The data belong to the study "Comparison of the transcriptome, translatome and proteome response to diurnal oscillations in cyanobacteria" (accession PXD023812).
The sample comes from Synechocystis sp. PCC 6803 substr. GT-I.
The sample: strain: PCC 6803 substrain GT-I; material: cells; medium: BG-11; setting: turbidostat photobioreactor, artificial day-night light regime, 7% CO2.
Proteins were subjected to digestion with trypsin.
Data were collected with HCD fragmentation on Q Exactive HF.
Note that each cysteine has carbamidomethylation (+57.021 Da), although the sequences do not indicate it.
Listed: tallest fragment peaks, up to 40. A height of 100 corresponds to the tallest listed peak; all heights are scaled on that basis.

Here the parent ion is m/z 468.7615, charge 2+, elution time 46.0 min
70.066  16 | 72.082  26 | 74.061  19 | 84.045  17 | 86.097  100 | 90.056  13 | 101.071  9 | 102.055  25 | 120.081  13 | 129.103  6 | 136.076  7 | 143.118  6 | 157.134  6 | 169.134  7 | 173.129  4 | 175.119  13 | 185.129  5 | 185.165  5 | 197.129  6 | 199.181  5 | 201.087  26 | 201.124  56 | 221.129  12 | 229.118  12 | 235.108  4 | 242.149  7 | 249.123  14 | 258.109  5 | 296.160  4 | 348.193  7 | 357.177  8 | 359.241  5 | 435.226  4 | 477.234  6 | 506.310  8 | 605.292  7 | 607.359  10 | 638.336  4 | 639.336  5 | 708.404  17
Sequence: DITTFIAR
Match confidence: 0.99
PTMs: none | Formula: C42H69N11O13 | Theoretical neutral mass: 935.5076 Da | Precursor mass error: +0.9 ppm | Intensity explained: 55% | Cleavages seen: 5 of 7 | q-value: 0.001 | Protein: Slr0114 protein (slr0114, Q55889) | Location: 425-432 | Organism: Synechocystis sp. | Residues the ladder does not order: D1-I2, I6-A7
Explained peaks: 175.119 (y1) | 359.241 (y3) | 506.310 (y4) | 607.359 (y5) | 708.404 (y6) | 229.118 (b2) | 201.124 (a2) | 157.134 (int IA-CO) | 185.129 (int IA) | 221.129 (int TF-CO) | 249.123 (int TF) | 74.061 (Imm-T) | 86.097 (Imm-L/I) | 120.081 (Imm-F)